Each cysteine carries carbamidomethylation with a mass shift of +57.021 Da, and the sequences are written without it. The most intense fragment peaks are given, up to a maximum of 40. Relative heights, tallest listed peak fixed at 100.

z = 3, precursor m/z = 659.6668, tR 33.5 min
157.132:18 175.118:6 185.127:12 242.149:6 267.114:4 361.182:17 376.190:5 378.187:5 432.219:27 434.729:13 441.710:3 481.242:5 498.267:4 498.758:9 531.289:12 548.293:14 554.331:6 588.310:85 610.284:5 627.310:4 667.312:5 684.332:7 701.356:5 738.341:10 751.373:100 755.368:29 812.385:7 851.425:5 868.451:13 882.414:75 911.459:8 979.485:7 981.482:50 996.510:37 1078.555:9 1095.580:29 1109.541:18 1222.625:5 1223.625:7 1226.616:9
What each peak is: 157.132 -> a2; 175.118 -> y1; 185.127 -> b2; 242.149 -> int. QL; 361.182 -> y3; 376.190 -> y7++; 432.219 -> y4; 441.710 -> y8++; 481.242 -> b6-NH3; 498.267 -> b6; 531.289 -> y5; 588.310 -> y6; 610.284 -> b7-NH3; 627.310 -> b7; 738.341 -> b8-NH3; 751.373 -> y7; 755.368 -> b8; 851.425 -> b9-NH3; 868.451 -> b9; 882.414 -> y8; 979.485 -> b10-NH3; 981.482 -> y9; 996.510 -> b10; 1078.555 -> b11-NH3; 1095.580 -> b11; 1109.541 -> y10; 1222.625 -> y11; 1223.625 -> y11 isotope; 1226.616 -> b12
Possible peptides:
- AIAGNAEQLQVMYGVAGER, probability 99%
PTMs: none | Molecular formula: C84H137N25O28S | Error: +0.0 ppm | Matched intensity: 88% | Cleavages seen: 13 of 18 | From protein: Trehalase (FEAC_05640, A0A0D8FX71) | Residues: 293-311 | Neutral mass: 1975.979 Da | Order not fixed by the main ion series: A1-I2, A3-A6, G17-E18

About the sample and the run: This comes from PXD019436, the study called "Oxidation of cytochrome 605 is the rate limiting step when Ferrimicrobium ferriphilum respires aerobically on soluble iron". The material is from Ferrimicrobium acidiphilum DSM 19497. Conditions of this sample: strain: DSM 19497; material: cells. Enzyme: trypsin. Instrument = Orbitrap Fusion; fragmentation = HCD.